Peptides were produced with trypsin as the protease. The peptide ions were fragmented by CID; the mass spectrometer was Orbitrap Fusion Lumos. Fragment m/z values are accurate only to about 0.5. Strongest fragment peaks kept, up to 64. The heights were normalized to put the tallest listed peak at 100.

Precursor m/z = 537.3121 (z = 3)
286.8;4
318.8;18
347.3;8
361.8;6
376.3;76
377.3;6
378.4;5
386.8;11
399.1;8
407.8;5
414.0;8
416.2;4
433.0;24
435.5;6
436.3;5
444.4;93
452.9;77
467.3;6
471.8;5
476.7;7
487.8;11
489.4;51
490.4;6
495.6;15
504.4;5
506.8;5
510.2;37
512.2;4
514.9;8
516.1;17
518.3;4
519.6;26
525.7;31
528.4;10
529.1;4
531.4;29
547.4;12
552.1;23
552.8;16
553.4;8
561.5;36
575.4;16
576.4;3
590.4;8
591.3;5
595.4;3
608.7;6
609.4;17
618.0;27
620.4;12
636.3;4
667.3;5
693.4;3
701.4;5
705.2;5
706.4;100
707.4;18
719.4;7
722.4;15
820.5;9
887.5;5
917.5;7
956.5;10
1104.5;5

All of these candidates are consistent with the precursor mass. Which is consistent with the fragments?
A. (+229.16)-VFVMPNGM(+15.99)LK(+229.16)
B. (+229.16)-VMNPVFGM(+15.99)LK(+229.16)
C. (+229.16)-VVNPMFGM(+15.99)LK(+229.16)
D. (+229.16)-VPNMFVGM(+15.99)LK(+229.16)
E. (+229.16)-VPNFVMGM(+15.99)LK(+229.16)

Choice A, (+229.16)-VFVMPNGM(+15.99)LK(+229.16). Matched b and y ions: 12 for A, 9 for B, 7 for C, 7 for D and 7 for E.

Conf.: 98%
Peak assignments: 376.3 y1 | 489.4 y2 | 636.3 y3 | 318.8 y3++ | 693.4 y4 | 347.3 y4++ | 452.9 y6++ | 518.3 y7++ | 575.4 b3 | 706.4 b4 | 917.5 b6 | 487.8 b7++ | 561.5 b8++ | 618.0 b9++ | 956.5 b7-H2O | 547.4 a3 | 531.4 precursor-H2O+++ | 377.3 y1 isotope | 490.4 y2 isotope | 576.4 b3 isotope | 707.4 b4 isotope